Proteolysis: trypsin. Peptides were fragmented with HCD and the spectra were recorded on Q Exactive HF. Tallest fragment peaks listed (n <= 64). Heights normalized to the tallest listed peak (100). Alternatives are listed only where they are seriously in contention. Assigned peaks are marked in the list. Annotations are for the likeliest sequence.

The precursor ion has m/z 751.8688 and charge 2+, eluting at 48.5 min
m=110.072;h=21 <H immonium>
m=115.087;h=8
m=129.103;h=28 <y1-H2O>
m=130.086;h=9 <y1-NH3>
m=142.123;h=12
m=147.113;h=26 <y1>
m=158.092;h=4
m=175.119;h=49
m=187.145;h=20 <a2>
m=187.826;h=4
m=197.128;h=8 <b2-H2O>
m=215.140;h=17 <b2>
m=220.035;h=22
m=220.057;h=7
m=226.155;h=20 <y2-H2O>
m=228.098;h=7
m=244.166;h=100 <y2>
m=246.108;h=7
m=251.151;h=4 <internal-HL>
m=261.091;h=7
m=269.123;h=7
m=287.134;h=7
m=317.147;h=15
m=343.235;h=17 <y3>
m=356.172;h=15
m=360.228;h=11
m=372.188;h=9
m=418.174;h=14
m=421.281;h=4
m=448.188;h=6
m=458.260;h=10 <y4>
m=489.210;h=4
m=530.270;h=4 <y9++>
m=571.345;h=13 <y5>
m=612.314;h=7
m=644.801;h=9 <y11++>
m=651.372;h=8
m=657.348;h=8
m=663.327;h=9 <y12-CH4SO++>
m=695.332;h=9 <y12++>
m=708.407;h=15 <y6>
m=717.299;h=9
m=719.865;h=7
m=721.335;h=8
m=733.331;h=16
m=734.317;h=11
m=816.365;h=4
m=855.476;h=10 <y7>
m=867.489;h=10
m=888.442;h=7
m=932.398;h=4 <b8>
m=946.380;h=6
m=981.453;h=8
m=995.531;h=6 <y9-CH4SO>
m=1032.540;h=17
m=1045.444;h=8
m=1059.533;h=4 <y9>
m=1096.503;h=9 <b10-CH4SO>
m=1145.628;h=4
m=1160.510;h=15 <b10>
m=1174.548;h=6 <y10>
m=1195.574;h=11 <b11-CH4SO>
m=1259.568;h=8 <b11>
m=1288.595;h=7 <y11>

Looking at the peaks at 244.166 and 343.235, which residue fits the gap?
The step is 99.069; valine (V) has residue mass 99.068 and matches it.

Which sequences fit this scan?
LTNDGM[Oxidation]FHLDVPK
Chance of being right: 99%